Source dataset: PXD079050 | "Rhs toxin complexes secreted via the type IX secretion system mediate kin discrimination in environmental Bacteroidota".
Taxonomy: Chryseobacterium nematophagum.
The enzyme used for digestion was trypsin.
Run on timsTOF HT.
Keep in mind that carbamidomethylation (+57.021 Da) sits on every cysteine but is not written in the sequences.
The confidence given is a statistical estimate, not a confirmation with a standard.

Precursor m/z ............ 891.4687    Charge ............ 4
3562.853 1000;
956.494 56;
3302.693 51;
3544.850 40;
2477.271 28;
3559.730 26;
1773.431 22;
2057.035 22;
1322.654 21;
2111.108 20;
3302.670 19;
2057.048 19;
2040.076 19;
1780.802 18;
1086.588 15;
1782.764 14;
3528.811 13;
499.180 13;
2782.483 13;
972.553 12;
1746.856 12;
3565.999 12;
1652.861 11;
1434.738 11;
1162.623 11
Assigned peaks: 972.553 y(11); 1086.588 y(12) +N; 956.494 y(20)++; 2040.076 y(21) +K; 2111.108 y(22) +A; 2782.483 y(28); 3302.693 y(32); 2477.271 b(22); 1434.738 b(12)-H2O; 3562.853 prec
Peptide: LFDNYKDIQTTIAKPAEDKDGINGGGAAILNATK
Match confidence: about even, 60%
Runners-up: anything else (about even, 40%)
Observed mass: 3561.846 Da